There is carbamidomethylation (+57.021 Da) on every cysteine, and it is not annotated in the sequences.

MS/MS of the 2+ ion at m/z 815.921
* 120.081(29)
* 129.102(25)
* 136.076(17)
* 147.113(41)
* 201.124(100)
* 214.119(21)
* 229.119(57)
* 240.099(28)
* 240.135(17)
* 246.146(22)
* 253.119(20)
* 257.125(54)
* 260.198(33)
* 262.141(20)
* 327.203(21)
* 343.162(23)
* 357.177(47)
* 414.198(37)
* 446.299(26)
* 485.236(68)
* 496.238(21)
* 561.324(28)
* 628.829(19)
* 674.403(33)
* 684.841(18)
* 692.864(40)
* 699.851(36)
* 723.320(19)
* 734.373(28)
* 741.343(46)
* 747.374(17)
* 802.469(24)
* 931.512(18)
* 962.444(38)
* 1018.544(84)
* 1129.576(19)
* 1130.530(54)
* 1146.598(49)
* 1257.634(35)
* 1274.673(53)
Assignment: DLQQQSEQLDSVLK
Estimated probability: 99%
Mods: none
Molecular formula: C68H115N19O27
Share of listed intensity explained: 58%
Bonds covered: 11 of 13
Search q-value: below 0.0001
From protein: Synaptosomal-associated protein 47 (Snap47, Q8R570)
Protein positions: 139-152
Order taken from the database: D1-L2, S11-V12
Identified fragments: 129.102 [y1-18]; 147.113 [y1]; 201.124 [a2]; 229.119 [b2]; 257.125 [int(QQ)]; 260.198 [y2]; 357.177 [b3]; 446.299 [y4]; 485.236 [b4]; 561.324 [y5]; 628.829 [y11-18^2+]; 674.403 [y6]; 692.864 [y12-18^2+]; 802.469 [y7]; 931.512 [y8]; 1018.544 [y9]; 1129.576 [y10-17]; 1146.598 [y10]; 1257.634 [y11-17]

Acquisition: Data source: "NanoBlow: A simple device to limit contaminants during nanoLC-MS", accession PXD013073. In terms of species, the sample is from Mus musculus. Sample details: material: brain tryptic digest; dose: 100 ng peptide injected. The proteins underwent trypsin digestion. Note that the data were acquired on Q Exactive with HCD fragmentation.